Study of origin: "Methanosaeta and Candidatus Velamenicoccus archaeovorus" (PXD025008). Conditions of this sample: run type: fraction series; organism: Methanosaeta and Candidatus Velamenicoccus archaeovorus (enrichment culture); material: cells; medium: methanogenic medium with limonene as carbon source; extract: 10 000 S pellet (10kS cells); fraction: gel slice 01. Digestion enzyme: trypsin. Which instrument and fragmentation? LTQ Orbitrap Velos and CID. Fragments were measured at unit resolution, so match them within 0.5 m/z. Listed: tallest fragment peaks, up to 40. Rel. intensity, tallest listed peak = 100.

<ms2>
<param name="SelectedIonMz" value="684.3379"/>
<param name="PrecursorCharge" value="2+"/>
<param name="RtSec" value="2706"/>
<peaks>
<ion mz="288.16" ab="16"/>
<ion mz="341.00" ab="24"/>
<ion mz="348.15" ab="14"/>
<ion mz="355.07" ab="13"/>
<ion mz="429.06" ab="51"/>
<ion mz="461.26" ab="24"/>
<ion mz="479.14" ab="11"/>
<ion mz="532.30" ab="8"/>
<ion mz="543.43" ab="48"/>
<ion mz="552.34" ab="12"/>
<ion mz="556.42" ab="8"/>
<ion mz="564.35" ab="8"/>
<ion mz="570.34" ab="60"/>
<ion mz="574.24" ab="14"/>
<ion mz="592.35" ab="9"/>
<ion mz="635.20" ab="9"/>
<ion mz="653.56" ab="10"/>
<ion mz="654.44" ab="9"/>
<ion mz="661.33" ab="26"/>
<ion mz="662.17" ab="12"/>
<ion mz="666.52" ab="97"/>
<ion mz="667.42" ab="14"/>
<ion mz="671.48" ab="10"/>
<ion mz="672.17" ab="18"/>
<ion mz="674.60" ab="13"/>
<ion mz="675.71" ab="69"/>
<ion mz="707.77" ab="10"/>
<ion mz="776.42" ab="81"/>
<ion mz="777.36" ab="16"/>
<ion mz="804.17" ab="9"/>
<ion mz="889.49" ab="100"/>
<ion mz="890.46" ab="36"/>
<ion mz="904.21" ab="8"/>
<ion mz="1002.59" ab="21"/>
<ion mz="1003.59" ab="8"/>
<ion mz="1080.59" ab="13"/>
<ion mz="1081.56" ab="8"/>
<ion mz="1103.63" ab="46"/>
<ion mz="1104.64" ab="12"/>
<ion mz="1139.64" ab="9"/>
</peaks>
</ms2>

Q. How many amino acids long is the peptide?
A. 11 residues.

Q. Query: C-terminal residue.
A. R, that is, arginine.

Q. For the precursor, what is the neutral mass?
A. Neutral mass = 2 × (m/z − 1.00728) = 1366.661 Da.

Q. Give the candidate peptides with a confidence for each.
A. YTTIIDEEDIR
Match probability: 99%

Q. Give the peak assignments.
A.
288.16	y(2)
348.15	b(3)-18
461.26	b(4)-18
532.30	y(4)
543.43	y(9)-18(2+)
552.34	y(9)(2+)
564.35	a(5)
592.35	b(5)
661.33	y(5)
662.17	y(5) M+1
675.71	precursor-18(2+)
776.42	y(6)
777.36	y(6) M+1
889.49	y(7)
890.46	y(7) M+1
1002.59	y(8)
1003.59	y(8) M+1
1080.59	b(9)
1081.56	b(9) M+1
1103.63	y(9)
1104.64	y(9) M+1

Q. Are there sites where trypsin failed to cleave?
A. Missed sites: 0.

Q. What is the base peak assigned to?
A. m/z 889.49: y(7), the last 7 residues (IDEEDIR), charge 1+.

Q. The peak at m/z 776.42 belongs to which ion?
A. Peak m/z 776.42 -> y(6): the last 6 residues (DEEDIR), charge 1+.

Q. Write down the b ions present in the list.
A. b5 and b9.